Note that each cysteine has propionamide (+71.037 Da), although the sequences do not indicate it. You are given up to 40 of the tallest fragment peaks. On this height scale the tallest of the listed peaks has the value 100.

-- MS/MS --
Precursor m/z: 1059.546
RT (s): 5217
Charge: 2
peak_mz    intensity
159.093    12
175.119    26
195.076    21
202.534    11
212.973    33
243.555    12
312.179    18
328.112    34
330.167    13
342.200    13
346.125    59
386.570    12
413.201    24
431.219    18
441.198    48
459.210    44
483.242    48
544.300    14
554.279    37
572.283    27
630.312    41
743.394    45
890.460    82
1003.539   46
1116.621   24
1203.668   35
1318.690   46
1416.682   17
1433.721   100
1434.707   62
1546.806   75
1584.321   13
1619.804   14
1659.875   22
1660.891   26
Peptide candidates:
#1 ETDLLLDDSLLFLFGNHR	high
Modified residues: none
Elemental formula: C96H148N24O30
Monoisotopic mass: 2117.0793 Da
Explained intensity: 77%
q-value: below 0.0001
Organism: Bos taurus
Order not shown by the fragments: E1-D3, G15-N16
Assignments: 175.119 = y1, 312.179 = y2, 328.112 = b3-H2O, 330.167 = internal TDL, 342.200 = internal DLL, 346.125 = b3, 441.198 = b4-H2O, 459.210 = b4, 483.242 = y4, 554.279 = b5-H2O, 630.312 = y5, 743.394 = y6, 890.460 = y7, 1003.539 = y8, 1116.621 = y9, 1203.668 = y10, 1318.690 = y11, 1416.682 = y12-NH3, 1433.721 = y12, 1546.806 = y13, 1659.875 = y14, 1660.891 = y14 13C

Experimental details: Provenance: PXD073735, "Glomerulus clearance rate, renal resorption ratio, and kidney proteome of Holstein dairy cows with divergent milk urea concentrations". The sample is from Bos taurus. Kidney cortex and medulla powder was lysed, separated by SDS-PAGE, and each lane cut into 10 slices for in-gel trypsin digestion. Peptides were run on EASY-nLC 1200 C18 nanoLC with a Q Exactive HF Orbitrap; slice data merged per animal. Sample conditions: strain: German Holstein; material: kidney cortex and medulla; medium: total mixed ration, 15% crude protein. Digestion: trypsin. Spectrometer: Q Exactive HF.